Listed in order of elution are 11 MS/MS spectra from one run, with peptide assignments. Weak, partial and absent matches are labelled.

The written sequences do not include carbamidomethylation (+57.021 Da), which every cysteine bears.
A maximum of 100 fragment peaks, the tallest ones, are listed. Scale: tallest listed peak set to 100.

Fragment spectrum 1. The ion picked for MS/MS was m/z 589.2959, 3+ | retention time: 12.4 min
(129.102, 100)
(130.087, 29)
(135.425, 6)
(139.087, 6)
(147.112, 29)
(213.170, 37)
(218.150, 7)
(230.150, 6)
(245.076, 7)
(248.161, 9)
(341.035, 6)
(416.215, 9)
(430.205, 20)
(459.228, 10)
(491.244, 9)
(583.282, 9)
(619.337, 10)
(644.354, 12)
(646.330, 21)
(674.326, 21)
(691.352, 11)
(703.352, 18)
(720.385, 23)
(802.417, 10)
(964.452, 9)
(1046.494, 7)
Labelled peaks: -
Peptide: not identified

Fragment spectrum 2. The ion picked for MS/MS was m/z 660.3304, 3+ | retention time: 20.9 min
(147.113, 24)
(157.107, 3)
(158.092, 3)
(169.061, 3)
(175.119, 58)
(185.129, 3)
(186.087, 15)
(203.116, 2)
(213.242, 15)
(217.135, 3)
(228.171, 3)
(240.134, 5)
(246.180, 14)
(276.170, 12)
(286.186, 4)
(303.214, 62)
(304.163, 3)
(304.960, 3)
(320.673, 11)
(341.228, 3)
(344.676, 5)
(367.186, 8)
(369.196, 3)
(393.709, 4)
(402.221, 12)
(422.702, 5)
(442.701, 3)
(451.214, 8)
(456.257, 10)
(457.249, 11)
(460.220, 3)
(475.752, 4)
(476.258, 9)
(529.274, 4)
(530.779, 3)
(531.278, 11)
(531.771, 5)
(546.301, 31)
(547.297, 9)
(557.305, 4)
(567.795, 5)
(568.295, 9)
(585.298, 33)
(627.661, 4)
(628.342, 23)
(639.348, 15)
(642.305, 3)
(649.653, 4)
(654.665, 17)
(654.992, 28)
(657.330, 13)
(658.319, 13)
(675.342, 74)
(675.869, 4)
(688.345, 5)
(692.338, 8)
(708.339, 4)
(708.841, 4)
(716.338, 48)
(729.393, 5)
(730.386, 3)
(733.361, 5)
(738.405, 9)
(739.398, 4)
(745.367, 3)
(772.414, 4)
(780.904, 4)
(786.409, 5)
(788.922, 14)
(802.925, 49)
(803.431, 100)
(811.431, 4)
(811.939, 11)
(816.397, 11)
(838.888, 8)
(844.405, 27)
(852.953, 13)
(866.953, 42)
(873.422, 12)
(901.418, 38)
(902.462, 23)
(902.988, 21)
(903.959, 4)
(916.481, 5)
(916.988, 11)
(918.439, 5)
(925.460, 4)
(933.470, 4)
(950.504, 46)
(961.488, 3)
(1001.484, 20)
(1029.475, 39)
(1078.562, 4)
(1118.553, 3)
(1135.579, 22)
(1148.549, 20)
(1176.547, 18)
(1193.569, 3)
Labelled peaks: -
Peptide: unassigned

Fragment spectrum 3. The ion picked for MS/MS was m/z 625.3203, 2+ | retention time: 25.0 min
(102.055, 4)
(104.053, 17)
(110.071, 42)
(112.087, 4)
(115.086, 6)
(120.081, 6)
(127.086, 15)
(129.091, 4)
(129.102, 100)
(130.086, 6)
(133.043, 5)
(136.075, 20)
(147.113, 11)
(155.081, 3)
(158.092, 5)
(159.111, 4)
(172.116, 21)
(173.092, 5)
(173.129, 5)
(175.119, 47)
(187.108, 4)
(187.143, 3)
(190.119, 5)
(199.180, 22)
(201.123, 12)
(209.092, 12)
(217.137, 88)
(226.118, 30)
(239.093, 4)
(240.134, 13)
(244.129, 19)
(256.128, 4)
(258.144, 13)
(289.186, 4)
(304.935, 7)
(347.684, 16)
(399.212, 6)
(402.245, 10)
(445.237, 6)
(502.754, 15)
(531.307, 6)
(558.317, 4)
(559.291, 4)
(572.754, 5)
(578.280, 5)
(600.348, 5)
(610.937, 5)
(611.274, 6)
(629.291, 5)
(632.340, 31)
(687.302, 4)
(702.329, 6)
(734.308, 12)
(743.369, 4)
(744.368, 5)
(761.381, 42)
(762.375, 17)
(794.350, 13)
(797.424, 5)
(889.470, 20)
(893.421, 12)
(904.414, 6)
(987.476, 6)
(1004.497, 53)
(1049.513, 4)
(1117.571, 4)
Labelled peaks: y1+ +K (147.113), y3+ +AA (289.186), y6+ +SSD (578.280), y8+ +TD (794.350), y9+ +V (893.421), y11+ +GV (1049.513), b2+ +VT (201.123), b3+ +G (258.144), y1-H2O+ (129.102), y1-NH3+ (130.086), b3-H2O+ (240.134), a2+ (173.129)
Peptide: VTGVVTDSSDAAK [0.80] or none of these [0.20]

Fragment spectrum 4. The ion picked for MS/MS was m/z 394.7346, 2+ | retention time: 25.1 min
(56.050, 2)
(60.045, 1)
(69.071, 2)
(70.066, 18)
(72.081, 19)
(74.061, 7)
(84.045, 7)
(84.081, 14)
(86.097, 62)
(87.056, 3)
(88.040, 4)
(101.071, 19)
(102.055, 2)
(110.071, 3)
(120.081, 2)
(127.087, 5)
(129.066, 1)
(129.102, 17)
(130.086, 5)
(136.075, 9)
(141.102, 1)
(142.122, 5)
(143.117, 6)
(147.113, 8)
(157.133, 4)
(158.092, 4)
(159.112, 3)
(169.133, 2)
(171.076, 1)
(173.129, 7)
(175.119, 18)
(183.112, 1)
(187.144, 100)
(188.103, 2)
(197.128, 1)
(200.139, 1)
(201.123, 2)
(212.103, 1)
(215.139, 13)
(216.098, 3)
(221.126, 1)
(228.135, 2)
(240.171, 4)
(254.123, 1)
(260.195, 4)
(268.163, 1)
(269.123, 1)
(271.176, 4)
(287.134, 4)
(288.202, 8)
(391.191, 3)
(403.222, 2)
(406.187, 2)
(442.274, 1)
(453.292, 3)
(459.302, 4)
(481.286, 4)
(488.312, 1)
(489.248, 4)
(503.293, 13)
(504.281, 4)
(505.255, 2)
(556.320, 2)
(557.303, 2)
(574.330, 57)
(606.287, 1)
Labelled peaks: y1+ +R (175.119), y2+ +I (288.202), y4+ +SQ (503.293), y5+ +A (574.330), b2+ +TI (215.139), y1-NH3+ (158.092), y2-NH3+ (271.176), y5-H2O+ (556.320), y5-NH3+ (557.303), b2-H2O+ (197.128), b3-H2O+ (268.163), a1+ (74.061), a2+ (187.144), int(SQ-CO) (188.103), int(SQ) (216.098), int(ASQ-H2O) (269.123), int(ASQ) (287.134), imm(S) (60.045), imm(Q-NH3) (84.045), imm(L/I) (86.097), imm(Q) (101.071)
Peptide: TIASQIR [0.60] or none of these [0.40]

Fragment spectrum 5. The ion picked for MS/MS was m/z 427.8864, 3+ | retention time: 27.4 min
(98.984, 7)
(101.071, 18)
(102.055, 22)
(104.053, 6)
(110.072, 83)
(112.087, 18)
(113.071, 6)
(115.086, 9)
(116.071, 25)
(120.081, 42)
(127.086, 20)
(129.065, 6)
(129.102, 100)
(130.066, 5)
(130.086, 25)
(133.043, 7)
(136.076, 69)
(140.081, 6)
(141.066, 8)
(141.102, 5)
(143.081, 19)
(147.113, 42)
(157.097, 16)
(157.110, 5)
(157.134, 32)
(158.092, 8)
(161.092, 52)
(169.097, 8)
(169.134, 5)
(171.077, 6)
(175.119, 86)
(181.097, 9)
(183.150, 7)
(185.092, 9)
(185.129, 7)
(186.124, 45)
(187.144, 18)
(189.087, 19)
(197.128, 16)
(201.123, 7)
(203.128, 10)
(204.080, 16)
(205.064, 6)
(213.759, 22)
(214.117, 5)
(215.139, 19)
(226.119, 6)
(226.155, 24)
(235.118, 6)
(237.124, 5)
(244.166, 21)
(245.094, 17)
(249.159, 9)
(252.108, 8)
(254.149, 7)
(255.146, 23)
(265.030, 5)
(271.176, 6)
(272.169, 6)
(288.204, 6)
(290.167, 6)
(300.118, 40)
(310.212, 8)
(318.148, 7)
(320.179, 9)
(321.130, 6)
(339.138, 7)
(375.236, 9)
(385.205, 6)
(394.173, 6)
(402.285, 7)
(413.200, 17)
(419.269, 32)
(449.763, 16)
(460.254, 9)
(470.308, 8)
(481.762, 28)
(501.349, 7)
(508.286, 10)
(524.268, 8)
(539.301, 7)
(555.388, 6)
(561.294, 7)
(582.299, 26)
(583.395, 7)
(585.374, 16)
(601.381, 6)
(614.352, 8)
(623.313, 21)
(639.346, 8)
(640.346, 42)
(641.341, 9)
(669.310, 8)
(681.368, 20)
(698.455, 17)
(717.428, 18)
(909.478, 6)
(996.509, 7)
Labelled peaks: y1+ +K (147.113), y2+ +P (244.166), y5+ +SNH (582.299), y6+ +V (681.368), y8+ +DI (909.478), y9+ +S (996.509), b2+ +TS (189.087), y1-H2O+ (129.102), y1-NH3+ (130.086), y2-H2O+ (226.155), b2-H2O+ (171.077), a2+ (161.092), imm(H) (110.072)
Peptide: TSPSDIVSNHPK [0.95]
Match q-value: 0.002; Stretches of unproven order: T1-S2, D5-I6, S8-H10

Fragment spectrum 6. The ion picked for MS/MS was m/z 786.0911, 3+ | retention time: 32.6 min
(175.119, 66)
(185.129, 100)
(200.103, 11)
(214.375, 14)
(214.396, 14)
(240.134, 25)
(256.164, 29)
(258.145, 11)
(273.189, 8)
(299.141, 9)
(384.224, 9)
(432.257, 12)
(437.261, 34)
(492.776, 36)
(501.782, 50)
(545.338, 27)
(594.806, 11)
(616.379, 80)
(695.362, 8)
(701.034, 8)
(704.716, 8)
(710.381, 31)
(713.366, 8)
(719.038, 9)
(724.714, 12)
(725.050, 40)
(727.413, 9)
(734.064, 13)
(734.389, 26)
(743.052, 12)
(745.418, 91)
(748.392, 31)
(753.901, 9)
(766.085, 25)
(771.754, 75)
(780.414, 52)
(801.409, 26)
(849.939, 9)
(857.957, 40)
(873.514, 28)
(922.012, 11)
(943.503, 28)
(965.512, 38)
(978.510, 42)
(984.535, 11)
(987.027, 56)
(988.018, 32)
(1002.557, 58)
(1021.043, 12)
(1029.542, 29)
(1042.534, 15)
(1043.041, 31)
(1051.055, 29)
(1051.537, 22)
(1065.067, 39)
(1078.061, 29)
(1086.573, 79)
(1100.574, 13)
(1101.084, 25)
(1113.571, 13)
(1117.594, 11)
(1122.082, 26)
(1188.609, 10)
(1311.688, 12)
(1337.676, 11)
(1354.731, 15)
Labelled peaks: -
Peptide: unknown

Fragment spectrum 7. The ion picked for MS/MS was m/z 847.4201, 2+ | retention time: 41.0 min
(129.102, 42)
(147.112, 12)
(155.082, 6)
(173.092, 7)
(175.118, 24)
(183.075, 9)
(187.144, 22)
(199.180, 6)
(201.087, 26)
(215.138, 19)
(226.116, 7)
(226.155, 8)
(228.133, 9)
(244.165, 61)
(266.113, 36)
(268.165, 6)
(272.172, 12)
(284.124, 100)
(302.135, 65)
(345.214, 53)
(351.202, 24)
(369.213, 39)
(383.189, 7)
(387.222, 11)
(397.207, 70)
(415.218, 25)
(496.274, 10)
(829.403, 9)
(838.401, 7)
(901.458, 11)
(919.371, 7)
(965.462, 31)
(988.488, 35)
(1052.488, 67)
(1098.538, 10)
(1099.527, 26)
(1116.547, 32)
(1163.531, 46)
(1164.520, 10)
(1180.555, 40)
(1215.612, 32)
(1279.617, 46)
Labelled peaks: -
Peptide: not identified

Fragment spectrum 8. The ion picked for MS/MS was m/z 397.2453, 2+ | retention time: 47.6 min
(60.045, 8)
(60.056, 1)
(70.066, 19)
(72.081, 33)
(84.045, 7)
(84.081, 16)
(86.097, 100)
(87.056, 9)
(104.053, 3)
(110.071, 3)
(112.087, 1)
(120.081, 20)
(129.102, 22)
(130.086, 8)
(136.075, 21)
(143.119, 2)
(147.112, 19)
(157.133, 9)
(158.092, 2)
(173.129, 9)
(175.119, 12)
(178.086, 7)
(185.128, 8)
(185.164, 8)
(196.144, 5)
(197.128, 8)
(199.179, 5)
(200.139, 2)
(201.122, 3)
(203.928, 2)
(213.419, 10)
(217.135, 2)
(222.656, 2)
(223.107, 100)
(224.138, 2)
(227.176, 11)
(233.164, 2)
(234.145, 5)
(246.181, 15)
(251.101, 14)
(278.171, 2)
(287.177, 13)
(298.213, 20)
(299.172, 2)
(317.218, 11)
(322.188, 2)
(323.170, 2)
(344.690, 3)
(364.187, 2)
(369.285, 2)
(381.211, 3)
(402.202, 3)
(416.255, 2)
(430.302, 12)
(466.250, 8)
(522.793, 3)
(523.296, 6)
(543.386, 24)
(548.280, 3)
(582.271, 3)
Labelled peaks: y1+ +K (147.112), y2+ +V (246.181), y3+ +A (317.218), y4+ +L (430.302), y5+ +L (543.386), b2+ +SY (251.101), b3+ +L (364.187), y1-H2O+ (129.102), y1-NH3+ (130.086), a1+ (60.045), a2+ (223.107), int(LA-CO) (157.133), int(LA) (185.128), int(LL-CO) (199.179), int(LL) (227.176), int(LLA) (298.213), imm(V) (72.081), imm(K-NH3) (84.081), imm(L/I) (86.097), imm(Y) (136.075)
Peptide: SYLLAVK [0.75] or none of these [0.25]

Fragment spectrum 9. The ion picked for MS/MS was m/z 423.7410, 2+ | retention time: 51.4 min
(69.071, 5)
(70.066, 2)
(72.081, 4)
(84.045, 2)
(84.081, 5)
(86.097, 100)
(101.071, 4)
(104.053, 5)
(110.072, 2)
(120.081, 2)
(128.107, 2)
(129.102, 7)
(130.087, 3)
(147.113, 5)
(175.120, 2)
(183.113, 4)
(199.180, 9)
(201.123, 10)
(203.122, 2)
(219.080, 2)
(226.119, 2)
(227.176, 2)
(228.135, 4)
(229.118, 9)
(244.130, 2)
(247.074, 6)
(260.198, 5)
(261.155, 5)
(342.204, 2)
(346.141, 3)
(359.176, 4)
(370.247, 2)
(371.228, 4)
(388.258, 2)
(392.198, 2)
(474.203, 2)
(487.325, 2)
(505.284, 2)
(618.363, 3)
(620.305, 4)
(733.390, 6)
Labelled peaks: y1+ +K (147.113), y2+ +N (261.155), y3+ +M (392.198), y4+ +L (505.284), y5+ +D (620.305), y6+ +L (733.390), b2+ +IL (227.176), b3+ +D (342.204), y1-H2O+ (129.102), y1-NH3+ (130.087), y2-NH3+ (244.130), a2+ (199.180), int(LD-CO) (201.123), int(LD) (229.118), int(LMN) (359.176), int(DLMN) (474.203), imm(K-NH3) (84.081), imm(L/I) (86.097), imm(M) (104.053)
Peptide: ILDLMNK [0.90]
Stretches of unproven order: none

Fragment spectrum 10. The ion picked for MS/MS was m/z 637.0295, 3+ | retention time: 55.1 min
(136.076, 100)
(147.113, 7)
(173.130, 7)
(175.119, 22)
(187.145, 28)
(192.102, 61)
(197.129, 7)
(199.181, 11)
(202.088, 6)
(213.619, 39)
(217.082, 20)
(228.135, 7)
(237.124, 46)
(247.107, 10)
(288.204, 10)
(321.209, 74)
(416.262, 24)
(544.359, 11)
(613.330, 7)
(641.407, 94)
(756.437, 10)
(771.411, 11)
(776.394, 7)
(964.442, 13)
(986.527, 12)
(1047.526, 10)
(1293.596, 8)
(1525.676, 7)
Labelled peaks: -
Peptide: no reliable match

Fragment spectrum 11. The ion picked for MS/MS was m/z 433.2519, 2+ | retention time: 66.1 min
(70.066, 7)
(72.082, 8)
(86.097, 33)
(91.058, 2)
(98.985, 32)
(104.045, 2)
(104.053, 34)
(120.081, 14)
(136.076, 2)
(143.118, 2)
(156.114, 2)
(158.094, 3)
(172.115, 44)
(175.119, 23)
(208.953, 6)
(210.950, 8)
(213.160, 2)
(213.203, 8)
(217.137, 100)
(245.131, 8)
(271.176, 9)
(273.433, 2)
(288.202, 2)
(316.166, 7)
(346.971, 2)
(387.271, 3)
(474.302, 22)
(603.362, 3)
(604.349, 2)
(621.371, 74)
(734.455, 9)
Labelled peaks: y1+ +R (175.119), y4+ +TVV (474.302), y5+ +F (621.371), y6+ +L (734.455), b2+ +ML (245.131), y1-NH3+ (158.094), y5-H2O+ (603.362), y5-NH3+ (604.349), a2+ (217.137), imm(V) (72.082), imm(L/I) (86.097), imm(M) (104.053), imm(F) (120.081)
Peptide: MLFTVVR [0.80] or none of these [0.20]

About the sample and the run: The specimen is from Dreissena polymorpha. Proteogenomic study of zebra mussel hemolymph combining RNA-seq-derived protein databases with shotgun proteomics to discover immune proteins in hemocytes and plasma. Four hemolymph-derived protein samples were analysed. Digestion: trypsin. Instrument used: Q Exactive.